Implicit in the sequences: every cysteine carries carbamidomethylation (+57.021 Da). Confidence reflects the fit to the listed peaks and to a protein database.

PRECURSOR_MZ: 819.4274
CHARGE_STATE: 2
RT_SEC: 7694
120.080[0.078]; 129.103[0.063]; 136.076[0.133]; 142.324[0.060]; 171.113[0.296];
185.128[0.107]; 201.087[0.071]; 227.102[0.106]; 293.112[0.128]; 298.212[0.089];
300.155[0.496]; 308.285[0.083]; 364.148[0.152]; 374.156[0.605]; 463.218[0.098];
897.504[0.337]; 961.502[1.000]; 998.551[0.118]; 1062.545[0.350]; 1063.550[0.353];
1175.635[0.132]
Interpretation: VAEYLTPTLM(ox)DQLK (90%)
PTMs: oxidation on M10
Chemical formula: C73H120N16O24S
Calculated mass: 1636.8382 Da
Assigned peaks: y1-18 129.103; Imm-Y 136.076; b2 171.113; internal AE 201.087; internal EY 293.112; b3 300.155; internal AEY 364.148; b4 463.218; y8-64 897.504; y8 961.502; y9-64 998.551; y9 1062.545; y9 iso1 1063.550; y10 1175.635

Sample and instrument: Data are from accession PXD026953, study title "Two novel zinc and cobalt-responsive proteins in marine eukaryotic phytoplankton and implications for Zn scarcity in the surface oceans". Sample conditions: organism: Thalassiosira pseudonana; strain: CCMP1335; material: whole cells; treatment: zinc added (no cobalt); time: log phase; medium: EDTA-buffered trace metal seawater medium. Protease for the digest: trypsin. Measurements were performed with Q Exactive as the instrument.